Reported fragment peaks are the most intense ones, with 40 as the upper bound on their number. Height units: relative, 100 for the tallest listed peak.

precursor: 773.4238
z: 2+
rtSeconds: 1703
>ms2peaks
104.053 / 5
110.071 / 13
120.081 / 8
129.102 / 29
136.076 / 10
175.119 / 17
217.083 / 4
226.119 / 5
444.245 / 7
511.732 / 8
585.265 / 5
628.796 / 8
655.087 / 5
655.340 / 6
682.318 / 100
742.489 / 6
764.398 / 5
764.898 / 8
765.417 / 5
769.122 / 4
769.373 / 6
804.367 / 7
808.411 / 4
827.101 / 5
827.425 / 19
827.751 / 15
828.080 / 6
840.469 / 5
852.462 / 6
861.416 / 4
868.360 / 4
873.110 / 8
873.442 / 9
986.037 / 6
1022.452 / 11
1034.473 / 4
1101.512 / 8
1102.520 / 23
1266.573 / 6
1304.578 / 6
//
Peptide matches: {"AAGFREGDEVILLR": "60%"}
Precursor neutral mass: 1544.833 Da
Identified fragments: {"y1": 175.12, "y6": 742.49, "b8": 804.37, "y7-NH3": 840.47, "p-NH3(2+)": 764.90, "imm. F": 120.08}

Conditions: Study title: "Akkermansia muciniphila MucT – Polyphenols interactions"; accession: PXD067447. The sample was prepared from Akkermansia muciniphila ATCC BAA-835. The digesting enzyme was trypsin. The measurements used Orbitrap Exploris 480 as the mass spectrometer and HCD for fragmentation.